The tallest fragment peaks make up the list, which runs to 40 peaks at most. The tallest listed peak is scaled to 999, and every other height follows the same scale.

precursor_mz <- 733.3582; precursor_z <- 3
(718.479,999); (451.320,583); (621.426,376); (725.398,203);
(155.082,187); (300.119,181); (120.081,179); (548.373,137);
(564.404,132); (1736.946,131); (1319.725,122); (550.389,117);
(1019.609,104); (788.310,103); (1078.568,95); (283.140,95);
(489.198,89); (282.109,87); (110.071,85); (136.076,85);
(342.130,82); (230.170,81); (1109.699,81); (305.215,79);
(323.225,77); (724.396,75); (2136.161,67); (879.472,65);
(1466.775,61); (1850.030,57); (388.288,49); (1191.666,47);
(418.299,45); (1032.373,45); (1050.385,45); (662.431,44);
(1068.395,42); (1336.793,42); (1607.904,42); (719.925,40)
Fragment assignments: {"y1": 451.320, "y2": 564.404, "y3": 621.426, "y4": 718.479, "b10": 1068.395, "b10-H2O": 1050.385, "int PG": 155.082, "int PSD-H2O": 282.109, "int PSD": 300.119, "int PDE": 342.130, "int PDEF": 489.198, "F immonium": 120.081, "cleaved tag": 305.215}
Interpretation: SC(+57.02)GSSTPDEFPSDIPGIK(+304.21) - probable
Formula: C88[13C]7H149N21[15N]2O34S; Monoisotopic mass: 2197.0534 Da; Intensity explained: 58%; Bond coverage: 5 of 17; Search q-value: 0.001; Protein match: Eukaryotic translation initiation factor 2 subunit 3, Y-linked (Eif2s3y, C9WPN6); Measured neutral mass: 2197.053 Da

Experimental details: Sample: Rattus norvegicus. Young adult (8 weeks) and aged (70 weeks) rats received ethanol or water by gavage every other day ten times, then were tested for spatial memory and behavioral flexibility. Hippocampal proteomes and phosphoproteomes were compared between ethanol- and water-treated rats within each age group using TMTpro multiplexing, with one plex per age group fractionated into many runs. The protease here was trypsin. Instrument used: Q Exactive HF.